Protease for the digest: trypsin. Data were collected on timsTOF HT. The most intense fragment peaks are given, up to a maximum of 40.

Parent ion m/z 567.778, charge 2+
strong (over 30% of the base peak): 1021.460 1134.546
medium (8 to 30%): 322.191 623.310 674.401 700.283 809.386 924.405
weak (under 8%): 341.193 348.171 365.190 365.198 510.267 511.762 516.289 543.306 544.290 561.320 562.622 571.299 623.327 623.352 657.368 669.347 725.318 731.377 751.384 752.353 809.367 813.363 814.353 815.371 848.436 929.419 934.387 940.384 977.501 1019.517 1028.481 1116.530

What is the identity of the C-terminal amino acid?
R, arginine.

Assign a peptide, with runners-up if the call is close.
  LPDGESVDFR [99%]

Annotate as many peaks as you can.
  322.191 y2+
  623.310 y5+
  752.353 y6+
  809.386 y7+
  813.363 b8+
  924.405 y8+
  1021.460 y9+
  1134.546 precursor+

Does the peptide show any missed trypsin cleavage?
The peptide contains none.

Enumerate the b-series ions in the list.
b8.